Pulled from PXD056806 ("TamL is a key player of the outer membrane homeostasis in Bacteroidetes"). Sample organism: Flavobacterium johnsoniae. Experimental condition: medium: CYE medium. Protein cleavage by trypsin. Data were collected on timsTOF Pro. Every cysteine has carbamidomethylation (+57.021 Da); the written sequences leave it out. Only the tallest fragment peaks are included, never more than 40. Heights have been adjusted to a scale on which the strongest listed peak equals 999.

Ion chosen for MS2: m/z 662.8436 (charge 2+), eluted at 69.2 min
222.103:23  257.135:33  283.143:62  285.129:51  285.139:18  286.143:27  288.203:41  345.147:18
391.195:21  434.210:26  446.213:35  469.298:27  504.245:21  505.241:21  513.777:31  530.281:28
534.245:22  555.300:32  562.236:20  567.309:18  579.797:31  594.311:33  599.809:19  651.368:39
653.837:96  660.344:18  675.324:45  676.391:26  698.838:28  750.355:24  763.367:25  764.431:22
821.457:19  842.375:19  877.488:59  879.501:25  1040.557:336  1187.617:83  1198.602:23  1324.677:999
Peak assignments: precursor = 1324.677, y8 = 1040.557, precursor-18^2+ = 653.837, y9 = 1187.617, y7 = 877.488, b5 = 675.324, y2 = 288.203, b7-18^2+ = 446.213, a2 = 257.135, y9^2+ = 594.311, a4 = 534.245, int(YNI) = 391.195, b4 = 562.236, b2 = 285.139
Plausible peptides: {"HFYNIFSQLR": "confident, 99%"}
Modifications: none; Formula: C63H89N17O15; Calculated monoisotopic mass: 1323.6724 Da; Precursor error: +0.2 ppm; Matched intensity: 72%; Backbone bonds with an ion: 6 of 9; From protein: Iron complex outermembrane recepter protein (SAMN05444388_103414, A0A1M5LCE9); Protein positions: 387-396; Protein's organism: Flavobacterium johnsoniae